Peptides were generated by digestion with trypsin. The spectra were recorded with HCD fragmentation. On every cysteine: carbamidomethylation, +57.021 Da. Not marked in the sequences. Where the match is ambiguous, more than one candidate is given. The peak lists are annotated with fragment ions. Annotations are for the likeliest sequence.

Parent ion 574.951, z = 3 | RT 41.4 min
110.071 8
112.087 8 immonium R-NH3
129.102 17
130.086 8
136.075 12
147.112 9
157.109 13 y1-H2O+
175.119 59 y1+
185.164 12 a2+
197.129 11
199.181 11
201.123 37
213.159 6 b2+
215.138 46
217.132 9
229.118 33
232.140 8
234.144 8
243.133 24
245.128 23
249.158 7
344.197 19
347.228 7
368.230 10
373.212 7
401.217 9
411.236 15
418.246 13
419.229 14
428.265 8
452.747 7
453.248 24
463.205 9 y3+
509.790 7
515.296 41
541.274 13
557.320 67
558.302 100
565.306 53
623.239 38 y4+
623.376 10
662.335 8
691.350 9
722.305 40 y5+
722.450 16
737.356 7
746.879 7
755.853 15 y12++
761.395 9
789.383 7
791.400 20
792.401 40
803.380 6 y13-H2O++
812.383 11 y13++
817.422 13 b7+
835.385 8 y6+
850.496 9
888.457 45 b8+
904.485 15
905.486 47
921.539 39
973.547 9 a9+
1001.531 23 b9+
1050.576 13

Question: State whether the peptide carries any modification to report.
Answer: No, nothing to report.

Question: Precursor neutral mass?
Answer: Neutral mass: 1721.831 Da; formula: (m/z − 1.00728) × 3.

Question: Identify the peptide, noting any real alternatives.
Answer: VLGRFDEAIVCCQR
ID confidence: 99%
Competing matches: -
Likely interfering peptide: VEAQVYILSK, charge 2, m/z 575.33; its peaks: y1+ 147.112 | b2+ 229.118 | y2+ 234.144 | y3+ 347.228 | y5+ 623.376 | y8+ 921.539 | y9+ 1050.576